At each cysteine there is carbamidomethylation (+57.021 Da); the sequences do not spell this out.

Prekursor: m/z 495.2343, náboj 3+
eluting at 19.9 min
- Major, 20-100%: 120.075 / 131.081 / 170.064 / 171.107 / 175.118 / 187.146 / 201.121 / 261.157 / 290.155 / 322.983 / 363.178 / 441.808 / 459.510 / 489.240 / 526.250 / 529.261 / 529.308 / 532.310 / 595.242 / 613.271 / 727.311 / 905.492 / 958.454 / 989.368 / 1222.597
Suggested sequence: TLADQIDNSYGMR (near certain)
Modifications: none
Chemical formula: C61H98N18O23S
Theoretical neutral mass: 1482.6773 Da
Cleavages seen: 6 of 12
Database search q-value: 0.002
Order not fixed by the main ion series: T1-Q5, I6-D7, G11-M12
What each peak is: 175.118: y1 +R; 363.178: y3 +GM; 526.250: y4 +Y; 613.271: y5 +S; 727.311: y6 +N; 529.261: b5; 958.454: b9; 187.146: a2

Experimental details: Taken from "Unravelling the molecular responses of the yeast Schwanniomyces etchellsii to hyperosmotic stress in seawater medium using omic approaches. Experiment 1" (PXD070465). Sample conditions: organism: Schwanniomyces etchellsii; strain: CECT 11406; material: yeast cells. Digestion: trypsin. MS instrument: TripleTOF 6600+.